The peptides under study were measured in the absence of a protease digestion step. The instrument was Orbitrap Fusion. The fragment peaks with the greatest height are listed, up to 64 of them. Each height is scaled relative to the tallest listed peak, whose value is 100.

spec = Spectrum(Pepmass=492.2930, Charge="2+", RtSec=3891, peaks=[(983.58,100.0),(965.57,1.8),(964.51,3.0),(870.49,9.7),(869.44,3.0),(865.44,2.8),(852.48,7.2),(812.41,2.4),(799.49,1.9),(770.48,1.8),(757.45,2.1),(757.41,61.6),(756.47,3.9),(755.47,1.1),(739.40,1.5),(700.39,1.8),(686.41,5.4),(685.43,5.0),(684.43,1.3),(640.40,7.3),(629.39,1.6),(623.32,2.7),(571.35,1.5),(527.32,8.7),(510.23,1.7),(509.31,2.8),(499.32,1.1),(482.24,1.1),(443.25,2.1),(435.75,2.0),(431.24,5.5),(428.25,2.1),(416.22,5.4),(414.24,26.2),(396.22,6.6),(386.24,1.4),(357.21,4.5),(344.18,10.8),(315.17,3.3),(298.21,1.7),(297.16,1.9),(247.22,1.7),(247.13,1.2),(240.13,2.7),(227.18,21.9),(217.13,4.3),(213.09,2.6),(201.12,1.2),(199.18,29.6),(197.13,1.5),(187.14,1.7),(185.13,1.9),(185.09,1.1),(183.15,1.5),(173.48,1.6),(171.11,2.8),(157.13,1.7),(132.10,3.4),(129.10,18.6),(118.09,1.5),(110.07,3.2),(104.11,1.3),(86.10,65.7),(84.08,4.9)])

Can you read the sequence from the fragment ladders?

Precursor neutral mass is 982.571 Da (m/z 492.2930, charge state 2+).

y series, read from the C-terminus, starting from water plus a proton (19.018):
y1 132.10: +113.08 = L/I
y2 247.13: +115.03 = D
y3 344.18: +97.05 = P
y4 443.25: +99.07 = V
y5 571.35: +128.10 = K
y6 700.39: +129.04 = E
y7 757.41: +57.02 = G
y8 870.49: +113.08 = L/I
Step from the final y ion to the whole peptide (MH+): 113.09 = L/I

b series | from N-terminus | start H+ (1.007):
b2 227.18: +226.17 = a gap consistent with L/I + L/I
b? 640.40: +413.22 = a gap of unknown composition
b? 852.48: +212.08 = a gap, perhaps D + P
Last b ion to MH+ minus water: 113.09 = L/I

The peptide comes out as ILGEKVPDL, calculated mass 982.570 Da. Note that the steps do not separate L from I.

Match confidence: 0.99
Matched peaks:
ion	m/z
immonium K-NH3	84.08
immonium L/I	86.10
y1	132.10
LG internal	171.11
PD-CO internal	185.09
VP internal	197.13
a2	199.18
PD internal	213.09
b2	227.18
y2	247.13
GEK-H2O internal	297.16
GEK internal	315.17
y3	344.18
EKV internal	357.21
GEKV internal	414.24
LGEK internal	428.25
y8++	435.75
y4	443.25
y5	571.35
b6	640.40
y6	700.39
y7-H2O	739.40
y7	757.41
b8	852.48
y8	870.49
parent	983.58